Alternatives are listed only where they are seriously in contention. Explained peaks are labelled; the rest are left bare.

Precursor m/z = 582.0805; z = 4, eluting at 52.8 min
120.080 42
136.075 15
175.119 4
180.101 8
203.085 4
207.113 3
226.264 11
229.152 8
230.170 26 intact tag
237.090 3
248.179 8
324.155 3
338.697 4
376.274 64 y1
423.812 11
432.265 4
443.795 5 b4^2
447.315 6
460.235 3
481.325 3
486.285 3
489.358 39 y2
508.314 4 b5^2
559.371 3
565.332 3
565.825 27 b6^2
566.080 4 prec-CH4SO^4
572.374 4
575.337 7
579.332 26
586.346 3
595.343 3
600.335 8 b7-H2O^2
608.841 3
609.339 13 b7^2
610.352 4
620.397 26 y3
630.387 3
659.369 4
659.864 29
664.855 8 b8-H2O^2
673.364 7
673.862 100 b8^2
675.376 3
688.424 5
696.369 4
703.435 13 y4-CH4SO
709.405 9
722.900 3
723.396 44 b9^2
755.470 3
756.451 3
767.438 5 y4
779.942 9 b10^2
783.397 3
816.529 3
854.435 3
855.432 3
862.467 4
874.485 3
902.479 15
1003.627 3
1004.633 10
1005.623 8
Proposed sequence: [TMT6plex]-GK[TMT6plex]IEEDSEVLM[Oxidation]MIK[TMT6plex]
Confidence: 98%
Lower-ranked matches: n/a
Chemical formula: C93[13C]12H180N19[15N]3O31S2
Calculated mass: 2324.2940 Da
Matched intensity: 55%
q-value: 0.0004
Protein: Protein CutA (CUTA, O60888)
Position in protein: 111-124
Species: Homo sapiens

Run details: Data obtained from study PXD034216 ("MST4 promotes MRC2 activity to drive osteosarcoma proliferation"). This one is from Homo sapiens. Conditions of this sample: strain: SaOS-2; material: osteosarcoma cells; tmt mix: MST4 overexpression and empty vector control, three replicates each. Proteolysis: trypsin. Fragmentation by HCD; spectra measured on Orbitrap Fusion.